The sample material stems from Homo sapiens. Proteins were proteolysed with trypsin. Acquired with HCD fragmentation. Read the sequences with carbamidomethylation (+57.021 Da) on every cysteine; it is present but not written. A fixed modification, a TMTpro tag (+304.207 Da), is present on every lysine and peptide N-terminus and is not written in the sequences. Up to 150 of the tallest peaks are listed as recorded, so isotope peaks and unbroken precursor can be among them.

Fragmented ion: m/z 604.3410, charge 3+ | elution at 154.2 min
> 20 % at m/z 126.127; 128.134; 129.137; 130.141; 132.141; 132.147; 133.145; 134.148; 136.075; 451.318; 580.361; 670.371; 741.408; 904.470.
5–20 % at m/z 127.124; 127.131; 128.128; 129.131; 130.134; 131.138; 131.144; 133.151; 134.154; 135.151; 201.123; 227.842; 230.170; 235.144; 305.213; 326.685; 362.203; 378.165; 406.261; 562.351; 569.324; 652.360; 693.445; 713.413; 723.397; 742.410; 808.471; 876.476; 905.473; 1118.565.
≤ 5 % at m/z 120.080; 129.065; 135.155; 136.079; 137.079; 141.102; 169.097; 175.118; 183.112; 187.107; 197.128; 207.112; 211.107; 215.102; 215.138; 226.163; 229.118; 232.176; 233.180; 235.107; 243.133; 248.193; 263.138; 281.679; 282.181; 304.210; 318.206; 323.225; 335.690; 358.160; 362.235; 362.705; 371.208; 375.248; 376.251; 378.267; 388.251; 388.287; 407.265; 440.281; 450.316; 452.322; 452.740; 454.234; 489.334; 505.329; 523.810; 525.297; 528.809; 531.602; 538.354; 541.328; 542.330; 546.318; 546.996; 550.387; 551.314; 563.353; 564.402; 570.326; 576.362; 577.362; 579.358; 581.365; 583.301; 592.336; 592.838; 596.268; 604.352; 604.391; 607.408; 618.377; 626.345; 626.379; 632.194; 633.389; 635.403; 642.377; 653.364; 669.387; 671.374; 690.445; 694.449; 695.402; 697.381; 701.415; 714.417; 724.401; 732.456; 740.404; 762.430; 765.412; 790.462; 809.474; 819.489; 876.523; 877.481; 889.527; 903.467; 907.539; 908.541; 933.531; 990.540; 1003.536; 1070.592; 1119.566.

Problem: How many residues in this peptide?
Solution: Number of residues: 10.

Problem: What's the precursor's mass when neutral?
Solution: 1810.001 Da. Working: subtract the proton mass 1.00728 from the m/z, then multiply by 3.

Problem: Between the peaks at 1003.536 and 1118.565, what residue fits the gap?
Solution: Peak-to-peak difference 115.029; matches aspartate (D), residue mass 115.027.

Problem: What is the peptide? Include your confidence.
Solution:
1. TYTAYVDLEK: high

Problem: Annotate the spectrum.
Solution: y1 +K at 451.318; y1(2+) at 226.163; y2 +E at 580.361; y3 +L at 693.445; y4 +D at 808.471; y5 +V at 907.539; y6 +Y at 1070.592; b1 +T at 406.261; b2 +Y at 569.324; b3 +T at 670.371; b4 +A at 741.408; b5 +Y at 904.470; b6 +V at 1003.536; b7 +D at 1118.565; y2-H2O at 562.351; y2-H2O(2+) at 281.679; y4-H2O at 790.462; y5-H2O at 889.527; b2-H2O at 551.314; b3-H2O at 652.360; b4-H2O at 723.397; a1 at 378.267; a2 at 541.328; a3 at 642.377; a4 at 713.413; a5 at 876.476; VD-CO internal at 187.107; DL-CO internal at 201.123; AY-CO internal at 207.112; VD internal at 215.102; LE-CO internal at 215.138; DL internal at 229.118; AY internal at 235.107; YV-CO internal at 235.144; LE internal at 243.133; YV internal at 263.138; DLE internal at 358.160; YVD internal at 378.165; Imm-Y at 136.075; whole tag at 305.213; reporter at 126.127; reporter at 127.124; reporter at 127.131; reporter at 128.128; reporter at 128.134; reporter at 129.131; reporter at 129.137; reporter at 130.134; reporter at 130.141; reporter at 131.138; reporter at 131.144; reporter at 132.141; reporter at 132.147; reporter at 133.145; reporter at 133.151; reporter at 134.148; reporter at 134.154; reporter at 135.151; reporter at 135.155; Imm-Y isotope at 137.079; y2-H2O(2+) isotope at 282.181; b1 isotope at 407.265; y1 isotope at 452.322; a2 isotope at 542.330; y2-H2O isotope at 563.353; b2 isotope at 570.326; y2 isotope at 581.365; b3-H2O isotope at 653.364; b3 isotope at 671.374; y3 isotope at 694.449; a4 isotope at 714.417; b4-H2O isotope at 724.401; b4 isotope at 742.410; y4 isotope at 809.474; a5 isotope at 877.481; b5 isotope at 905.473; y5 isotope at 908.541; b7 isotope at 1119.566

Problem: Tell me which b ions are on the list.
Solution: b1, b2, b3, b4, b5, b6 and b7.

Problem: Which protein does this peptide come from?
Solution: Tyrosine--tRNA ligase, cytoplasmic (YARS1, P54577), residues 288 to 297.

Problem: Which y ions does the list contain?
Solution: y1, y2, y3, y4, y5 and y6.